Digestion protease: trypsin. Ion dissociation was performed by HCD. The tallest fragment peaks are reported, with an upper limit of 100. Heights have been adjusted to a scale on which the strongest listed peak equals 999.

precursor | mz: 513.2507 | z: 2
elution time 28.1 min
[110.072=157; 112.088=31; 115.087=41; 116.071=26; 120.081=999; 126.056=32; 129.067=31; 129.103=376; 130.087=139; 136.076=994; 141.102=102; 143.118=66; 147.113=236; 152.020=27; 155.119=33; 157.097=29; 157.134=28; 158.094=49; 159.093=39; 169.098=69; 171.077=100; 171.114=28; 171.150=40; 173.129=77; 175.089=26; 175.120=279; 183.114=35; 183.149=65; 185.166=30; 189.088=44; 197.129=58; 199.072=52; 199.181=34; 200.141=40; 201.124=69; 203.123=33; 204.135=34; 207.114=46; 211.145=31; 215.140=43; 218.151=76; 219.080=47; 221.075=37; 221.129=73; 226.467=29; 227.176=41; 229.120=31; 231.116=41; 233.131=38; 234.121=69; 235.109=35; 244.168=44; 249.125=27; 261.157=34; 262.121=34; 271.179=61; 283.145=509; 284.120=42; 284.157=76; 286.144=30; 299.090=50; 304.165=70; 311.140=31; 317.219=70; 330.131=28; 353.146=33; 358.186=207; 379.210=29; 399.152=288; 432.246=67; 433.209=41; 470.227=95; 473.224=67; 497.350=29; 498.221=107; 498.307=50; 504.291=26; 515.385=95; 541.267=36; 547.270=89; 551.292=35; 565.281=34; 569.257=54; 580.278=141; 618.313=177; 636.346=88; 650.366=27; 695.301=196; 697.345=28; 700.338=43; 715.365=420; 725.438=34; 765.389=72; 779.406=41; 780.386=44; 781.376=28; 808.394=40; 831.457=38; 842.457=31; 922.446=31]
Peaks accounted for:
y1: 147.11
y2: 218.15
y3: 317.22
y4: 432.25
y5: 547.27
y6: 618.31
y7: 715.37
y7^2: 358.19
b2: 311.14
y1-18: 129.10
y1-17: 130.09
y2-18: 200.14
y2-17: 201.12
a2: 283.15
int. PA-28: 141.10
int. VA-28: 143.12
int. PA: 169.10
int. VA: 171.11
int. DDV: 330.13
int. PADD: 399.15
int. PADDV: 498.22
int. PADDVA: 569.26
Imm-F: 120.08
Imm-Y: 136.08
Likeliest peptide: FYPADDVAK
Confidence: confident, 99%
PTMs: none
Chemical formula: C48H68N10O15
Error: +0.3 ppm
Explained intensity: 57%
Bond coverage: 7 of 8
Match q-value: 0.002
Neutral mass: 1024.487 Da